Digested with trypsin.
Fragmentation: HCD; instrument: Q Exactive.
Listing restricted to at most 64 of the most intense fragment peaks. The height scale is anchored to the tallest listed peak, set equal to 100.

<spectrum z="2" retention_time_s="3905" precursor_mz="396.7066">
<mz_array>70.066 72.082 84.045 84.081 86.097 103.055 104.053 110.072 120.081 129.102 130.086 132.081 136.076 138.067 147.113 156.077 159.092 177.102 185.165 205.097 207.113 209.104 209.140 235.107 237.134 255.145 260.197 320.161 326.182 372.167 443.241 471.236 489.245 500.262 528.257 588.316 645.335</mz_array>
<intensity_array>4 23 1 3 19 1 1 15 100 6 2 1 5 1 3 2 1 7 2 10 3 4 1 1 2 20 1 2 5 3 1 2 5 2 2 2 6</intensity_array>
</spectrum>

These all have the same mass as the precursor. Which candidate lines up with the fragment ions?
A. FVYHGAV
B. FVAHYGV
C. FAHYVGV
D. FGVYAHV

(D)
Matching the b and y ions to the spectrum gives 1 for A, 1 for B, 1 for C and 6 for D.

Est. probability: 99%
Marked peaks:
255.15: y2
326.18: y3
489.25: y4
588.32: y5
645.34: y6
205.10: b2
237.13: y2-H2O
471.24: y4-H2O
177.10: a2
207.11: internal-YA-CO
209.10: internal-AH
235.11: internal-YA
320.16: internal-GVY
372.17: internal-YAH
72.08: Imm-V
110.07: Imm-H
120.08: Imm-F
136.08: Imm-Y